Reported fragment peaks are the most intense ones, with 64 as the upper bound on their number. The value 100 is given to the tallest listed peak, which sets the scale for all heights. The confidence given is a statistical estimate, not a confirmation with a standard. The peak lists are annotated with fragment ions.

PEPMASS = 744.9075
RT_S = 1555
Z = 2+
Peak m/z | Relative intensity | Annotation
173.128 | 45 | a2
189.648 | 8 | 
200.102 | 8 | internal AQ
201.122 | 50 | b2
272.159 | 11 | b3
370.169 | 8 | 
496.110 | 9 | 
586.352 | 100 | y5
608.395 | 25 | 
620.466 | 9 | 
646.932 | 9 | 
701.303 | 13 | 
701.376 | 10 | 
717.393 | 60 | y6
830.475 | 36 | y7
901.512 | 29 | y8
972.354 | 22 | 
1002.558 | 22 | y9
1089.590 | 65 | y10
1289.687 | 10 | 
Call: SIAQSTAIMPTLQK
Reliability: 0.99
Mass error: -0.9 ppm
Taxon: Spironucleus salmonicida

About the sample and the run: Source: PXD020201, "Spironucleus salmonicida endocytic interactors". The biological source of the sample is Spironucleus salmonicida. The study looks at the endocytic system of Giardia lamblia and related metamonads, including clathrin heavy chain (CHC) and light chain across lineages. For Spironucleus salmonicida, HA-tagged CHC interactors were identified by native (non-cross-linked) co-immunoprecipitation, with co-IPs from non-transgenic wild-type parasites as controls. Experimental condition: extract: native anti-HA co-immunoprecipitation eluate. Proteins were digested with trypsin. Data acquired on Orbitrap Fusion Lumos.